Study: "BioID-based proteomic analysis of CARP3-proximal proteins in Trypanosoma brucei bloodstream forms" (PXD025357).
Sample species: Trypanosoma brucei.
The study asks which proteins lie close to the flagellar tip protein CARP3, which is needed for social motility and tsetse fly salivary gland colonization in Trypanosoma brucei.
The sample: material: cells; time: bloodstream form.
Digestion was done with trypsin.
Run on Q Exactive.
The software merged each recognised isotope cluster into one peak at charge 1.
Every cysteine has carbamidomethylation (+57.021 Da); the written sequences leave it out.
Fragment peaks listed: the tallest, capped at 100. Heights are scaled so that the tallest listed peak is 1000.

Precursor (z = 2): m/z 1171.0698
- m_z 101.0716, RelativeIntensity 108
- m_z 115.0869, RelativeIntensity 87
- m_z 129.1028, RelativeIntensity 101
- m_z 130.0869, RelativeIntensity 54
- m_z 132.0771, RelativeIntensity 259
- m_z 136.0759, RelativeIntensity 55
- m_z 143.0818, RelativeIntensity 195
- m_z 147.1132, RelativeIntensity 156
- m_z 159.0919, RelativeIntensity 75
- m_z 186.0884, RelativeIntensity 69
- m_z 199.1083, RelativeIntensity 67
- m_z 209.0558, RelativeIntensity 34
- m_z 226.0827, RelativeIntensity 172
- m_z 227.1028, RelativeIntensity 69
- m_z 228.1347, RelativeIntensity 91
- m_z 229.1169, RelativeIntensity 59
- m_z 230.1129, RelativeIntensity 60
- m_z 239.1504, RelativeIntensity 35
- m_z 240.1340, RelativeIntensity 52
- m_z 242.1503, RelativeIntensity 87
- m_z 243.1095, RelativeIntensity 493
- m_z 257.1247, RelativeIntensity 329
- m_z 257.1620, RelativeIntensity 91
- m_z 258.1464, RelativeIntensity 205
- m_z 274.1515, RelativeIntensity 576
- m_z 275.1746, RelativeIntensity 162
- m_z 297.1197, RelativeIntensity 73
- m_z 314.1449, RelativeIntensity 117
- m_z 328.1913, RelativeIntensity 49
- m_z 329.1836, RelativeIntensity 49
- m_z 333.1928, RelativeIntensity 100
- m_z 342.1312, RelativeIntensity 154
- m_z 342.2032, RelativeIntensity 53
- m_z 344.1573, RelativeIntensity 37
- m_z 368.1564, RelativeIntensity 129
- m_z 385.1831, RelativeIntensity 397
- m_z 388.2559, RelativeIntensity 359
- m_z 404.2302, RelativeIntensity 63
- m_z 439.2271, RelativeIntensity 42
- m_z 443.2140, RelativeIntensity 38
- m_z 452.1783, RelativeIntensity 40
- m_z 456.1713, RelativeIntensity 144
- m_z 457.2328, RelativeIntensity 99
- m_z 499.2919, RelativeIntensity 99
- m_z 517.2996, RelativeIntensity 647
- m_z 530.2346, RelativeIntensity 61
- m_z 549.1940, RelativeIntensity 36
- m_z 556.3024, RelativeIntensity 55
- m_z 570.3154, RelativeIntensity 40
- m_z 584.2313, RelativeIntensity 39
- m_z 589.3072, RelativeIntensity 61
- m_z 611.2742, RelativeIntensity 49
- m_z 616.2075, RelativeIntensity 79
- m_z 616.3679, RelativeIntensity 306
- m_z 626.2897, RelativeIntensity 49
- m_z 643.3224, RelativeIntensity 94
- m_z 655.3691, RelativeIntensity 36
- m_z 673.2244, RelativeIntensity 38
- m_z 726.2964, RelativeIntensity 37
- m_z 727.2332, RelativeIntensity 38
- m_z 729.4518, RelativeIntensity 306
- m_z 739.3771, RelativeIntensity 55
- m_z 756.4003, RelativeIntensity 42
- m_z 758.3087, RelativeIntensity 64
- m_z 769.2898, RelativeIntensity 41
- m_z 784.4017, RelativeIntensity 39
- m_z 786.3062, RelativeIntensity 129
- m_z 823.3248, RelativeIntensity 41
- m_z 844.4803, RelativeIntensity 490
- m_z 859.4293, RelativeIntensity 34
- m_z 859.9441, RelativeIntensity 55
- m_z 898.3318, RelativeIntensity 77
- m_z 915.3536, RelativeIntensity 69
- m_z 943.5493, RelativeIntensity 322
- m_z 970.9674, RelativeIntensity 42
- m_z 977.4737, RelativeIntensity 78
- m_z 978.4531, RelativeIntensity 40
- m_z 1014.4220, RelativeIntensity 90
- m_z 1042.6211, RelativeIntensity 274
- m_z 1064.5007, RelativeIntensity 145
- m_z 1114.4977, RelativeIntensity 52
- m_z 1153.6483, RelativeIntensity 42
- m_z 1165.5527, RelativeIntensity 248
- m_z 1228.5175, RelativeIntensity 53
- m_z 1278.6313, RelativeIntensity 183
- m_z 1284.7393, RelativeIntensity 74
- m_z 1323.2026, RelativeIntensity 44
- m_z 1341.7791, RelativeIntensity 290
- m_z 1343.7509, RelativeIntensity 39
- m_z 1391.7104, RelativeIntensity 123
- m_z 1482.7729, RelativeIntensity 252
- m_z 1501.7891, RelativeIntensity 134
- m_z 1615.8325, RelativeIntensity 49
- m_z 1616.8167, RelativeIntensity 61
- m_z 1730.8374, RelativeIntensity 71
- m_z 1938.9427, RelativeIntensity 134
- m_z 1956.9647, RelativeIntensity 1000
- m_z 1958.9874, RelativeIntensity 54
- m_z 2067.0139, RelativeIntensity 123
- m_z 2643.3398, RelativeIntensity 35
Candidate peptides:
1. AANQPEDNCGIEVVDLVELQK (confidence 0.99)
Elemental formula: C98H161N27O37S
Calculated mass: 2340.1267 Da
Error: -0.7 ppm
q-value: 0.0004
Protein's organism: Trypanosoma brucei
Order taken from the database: P5-E6, I11-E12
Fragment ions: y17 = 1956.9647, y4 = 517.2996, int. NQ = 243.1095, y7 = 844.4803, b4 = 385.1831, y3 = 388.2559, b3 = 257.1247, y8 = 943.5493, y6 = 729.4518, y5 = 616.3679, y12 = 1341.7791, y9 = 1042.6211, y2-NH3 = 258.1464, b2 = 143.0818, y2 = 275.1746, y1 = 147.1132, int. PED = 342.1312, int. PEDN = 456.1713, y17-H2O = 1938.9427, y13 = 1501.7891, b4-NH3 = 368.1564, y18-H2O = 2067.0139, int. ANQ = 314.1449, Imm-Q = 101.0716, y1-H2O = 129.1028, y4-H2O = 499.2919, int. DLVE = 457.2328, y2-H2O = 257.1620, a2 = 115.0869, int. LQ = 242.1503, int. PEDNC = 616.2075, y11 = 1284.7393, int. PE = 227.1028, int. AN = 186.0884, int. PE-CO = 199.1083, int. EV = 229.1169, y1-NH3 = 130.0869, int. IEV = 342.2032, y14 = 1615.8325, b6 = 611.2742, y10-H2O = 1153.6483, b8-NH3 = 823.3248, int. EVVD = 443.2140, int. PEDNCG = 673.2244